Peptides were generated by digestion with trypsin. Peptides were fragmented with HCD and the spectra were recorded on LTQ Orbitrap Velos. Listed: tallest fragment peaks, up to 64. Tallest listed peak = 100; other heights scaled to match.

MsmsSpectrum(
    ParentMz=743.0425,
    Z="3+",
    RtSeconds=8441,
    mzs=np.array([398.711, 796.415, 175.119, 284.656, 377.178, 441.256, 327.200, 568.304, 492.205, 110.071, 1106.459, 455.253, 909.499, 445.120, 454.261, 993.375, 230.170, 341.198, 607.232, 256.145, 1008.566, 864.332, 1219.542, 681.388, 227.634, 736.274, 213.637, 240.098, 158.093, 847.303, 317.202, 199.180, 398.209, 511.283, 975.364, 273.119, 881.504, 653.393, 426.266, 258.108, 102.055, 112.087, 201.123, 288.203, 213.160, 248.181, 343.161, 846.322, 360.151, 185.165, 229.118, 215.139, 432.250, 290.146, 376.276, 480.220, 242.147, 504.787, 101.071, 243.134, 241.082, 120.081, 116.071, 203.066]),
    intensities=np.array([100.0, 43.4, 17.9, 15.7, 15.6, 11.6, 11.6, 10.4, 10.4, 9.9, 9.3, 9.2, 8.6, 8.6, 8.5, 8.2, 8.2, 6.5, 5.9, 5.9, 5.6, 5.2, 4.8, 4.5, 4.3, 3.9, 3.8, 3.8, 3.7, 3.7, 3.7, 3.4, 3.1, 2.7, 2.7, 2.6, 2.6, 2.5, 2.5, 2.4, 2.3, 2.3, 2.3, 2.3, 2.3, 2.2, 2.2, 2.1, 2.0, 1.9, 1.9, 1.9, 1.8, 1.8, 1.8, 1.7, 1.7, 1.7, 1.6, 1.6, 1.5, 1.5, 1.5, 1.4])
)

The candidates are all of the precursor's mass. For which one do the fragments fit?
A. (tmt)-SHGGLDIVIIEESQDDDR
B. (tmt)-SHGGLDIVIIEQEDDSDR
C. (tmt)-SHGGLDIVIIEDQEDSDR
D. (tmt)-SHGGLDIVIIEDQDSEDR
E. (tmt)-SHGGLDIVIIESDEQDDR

Option B.

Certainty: 99%
Interpreted peaks:
175.119	y1
290.146	y2
377.178	y3
492.205	y4
607.232	y5
736.274	y6
864.332	y7
993.375	y8
1106.459	y9
1219.542	y10
317.202	b1
454.261	b2
227.634	b2^2+
511.283	b3
256.145	b3^2+
568.304	b4
284.656	b4^2+
681.388	b5
341.198	b5^2+
796.415	b6
398.711	b6^2+
909.499	b7
455.253	b7^2+
1008.566	b8
504.787	b8^2+
158.093	y1-17
273.119	y2-17
360.151	y3-17
846.322	y7-18
847.303	y7-17
975.364	y8-18
426.266	a2
653.393	a5
881.504	a7
185.165	int IV-28
201.123	int LD-28
203.066	int DS
213.160	int IV
215.139	int IE-28
229.118	int LD
240.098	int EQ-18
243.134	int IE
258.108	int EQ
343.161	int GGLD
101.071	imm(Q)
102.055	imm(E)
110.071	imm(H)
112.087	imm(R-17)
230.170	whole tag